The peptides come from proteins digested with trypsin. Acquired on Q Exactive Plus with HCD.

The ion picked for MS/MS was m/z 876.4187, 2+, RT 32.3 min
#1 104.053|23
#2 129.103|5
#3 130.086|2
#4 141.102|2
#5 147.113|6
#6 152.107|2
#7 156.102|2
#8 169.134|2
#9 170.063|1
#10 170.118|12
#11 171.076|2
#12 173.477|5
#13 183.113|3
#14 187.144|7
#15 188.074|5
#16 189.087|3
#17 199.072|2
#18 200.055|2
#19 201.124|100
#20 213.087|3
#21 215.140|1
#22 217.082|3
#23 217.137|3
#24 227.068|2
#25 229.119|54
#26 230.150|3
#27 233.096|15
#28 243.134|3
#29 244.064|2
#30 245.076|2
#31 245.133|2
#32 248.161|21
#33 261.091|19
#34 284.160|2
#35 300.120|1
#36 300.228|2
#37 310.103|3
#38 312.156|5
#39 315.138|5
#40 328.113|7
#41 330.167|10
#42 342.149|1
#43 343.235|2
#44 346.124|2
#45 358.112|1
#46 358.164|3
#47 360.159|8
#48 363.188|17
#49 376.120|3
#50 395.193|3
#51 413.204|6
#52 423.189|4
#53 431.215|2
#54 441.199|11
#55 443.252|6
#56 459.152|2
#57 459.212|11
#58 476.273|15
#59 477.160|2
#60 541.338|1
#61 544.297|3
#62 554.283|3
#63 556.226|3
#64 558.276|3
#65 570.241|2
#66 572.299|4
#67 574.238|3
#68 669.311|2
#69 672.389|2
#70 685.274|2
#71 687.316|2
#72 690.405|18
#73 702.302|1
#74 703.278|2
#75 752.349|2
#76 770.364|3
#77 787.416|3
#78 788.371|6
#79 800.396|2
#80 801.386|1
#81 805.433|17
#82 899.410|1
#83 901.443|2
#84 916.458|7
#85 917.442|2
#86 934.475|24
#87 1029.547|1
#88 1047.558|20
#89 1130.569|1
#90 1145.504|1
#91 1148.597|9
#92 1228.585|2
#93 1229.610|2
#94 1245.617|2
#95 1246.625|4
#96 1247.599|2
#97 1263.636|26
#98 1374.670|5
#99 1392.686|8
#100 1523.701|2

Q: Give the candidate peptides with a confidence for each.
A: DIMEDTIEDK(hib)LDTK
Confidence in the match: fairly high

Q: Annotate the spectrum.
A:
M immonium	104.053
y1-H2O	129.103
y1-NH3	130.086
y1	147.113
int TI-CO	187.144
int DT-CO	189.087
int DT-H2O	199.072
a2	201.124
int TI	215.140
int DT	217.082
int IM-CO	217.137
int ED-H2O	227.068
b2	229.119
y2-H2O	230.150
int ME-CO	233.096
int IE	243.134
int ED	245.076
int IM	245.133
y2	248.161
int ME	261.091
int EDT-H2O	328.113
int DK(hib)	330.167
b3-H2O	342.149
int EDT	346.124
int IED	358.164
b3	360.159
y3	363.188
int MED	376.120
int EDK(hib)-H2O	441.199
int DK(hib)L	443.252
int EDK(hib)	459.212
y4	476.273
int K(hib)LDT	544.297
int DK(hib)LD	558.276
y5-H2O	672.389
y5	690.405
y6-H2O	787.416
y6	805.433
y7-H2O	916.458
y7-NH3	917.442
y7	934.475
y8-H2O	1029.547
y8	1047.558
y9	1148.597
y10-H2O	1245.617
y10	1263.636
y11-H2O	1374.670
y11	1392.686

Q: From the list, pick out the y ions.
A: y1, y2, y3, y4, y5, y6, y7, y8, y9, y10 and y11.